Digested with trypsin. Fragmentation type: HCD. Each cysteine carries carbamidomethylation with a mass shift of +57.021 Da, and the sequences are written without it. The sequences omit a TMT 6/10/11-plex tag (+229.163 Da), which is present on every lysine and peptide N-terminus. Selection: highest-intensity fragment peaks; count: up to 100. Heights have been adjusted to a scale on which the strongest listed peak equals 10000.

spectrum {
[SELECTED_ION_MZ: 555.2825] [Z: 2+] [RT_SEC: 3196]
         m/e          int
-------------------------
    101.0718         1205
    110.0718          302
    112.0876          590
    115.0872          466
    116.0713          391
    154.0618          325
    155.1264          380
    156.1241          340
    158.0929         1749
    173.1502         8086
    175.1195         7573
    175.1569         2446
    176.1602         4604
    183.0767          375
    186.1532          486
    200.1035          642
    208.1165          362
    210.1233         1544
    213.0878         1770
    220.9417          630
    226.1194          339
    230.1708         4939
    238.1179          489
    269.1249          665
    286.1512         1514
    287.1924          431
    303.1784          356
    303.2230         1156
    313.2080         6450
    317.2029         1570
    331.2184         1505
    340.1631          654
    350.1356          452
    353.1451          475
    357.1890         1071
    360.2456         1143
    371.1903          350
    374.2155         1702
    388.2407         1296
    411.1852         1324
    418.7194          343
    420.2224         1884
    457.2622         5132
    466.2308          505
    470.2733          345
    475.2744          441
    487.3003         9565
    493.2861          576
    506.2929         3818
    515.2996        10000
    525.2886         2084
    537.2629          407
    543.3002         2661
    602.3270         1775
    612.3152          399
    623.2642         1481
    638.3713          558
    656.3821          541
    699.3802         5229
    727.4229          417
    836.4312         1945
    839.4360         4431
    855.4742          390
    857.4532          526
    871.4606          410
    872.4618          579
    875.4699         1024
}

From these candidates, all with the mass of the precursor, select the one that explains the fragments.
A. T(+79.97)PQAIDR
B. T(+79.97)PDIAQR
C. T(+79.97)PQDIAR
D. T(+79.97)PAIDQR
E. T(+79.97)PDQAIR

B
b and y ion matches: 4 for A, 8 for B, 4 for C, 5 for D and 6 for E.

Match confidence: 0.99
Marked peaks:
101.0718 Q immonium
112.0876 R-NH3 immonium
158.0929 y_1-NH3
175.1195 y_1
230.1708 tag ion
286.1512 y_2-NH3
303.1784 y_2
357.1890 y_3-NH3
374.2155 y_3
411.1852 b_1
470.2733 y_4-NH3
487.3003 y_4
506.2929 parent-H3PO4²⁺
525.2886 b_3-H3PO4
602.3270 y_5
623.2642 b_3
638.3713 b_4-H3PO4
699.3802 y_6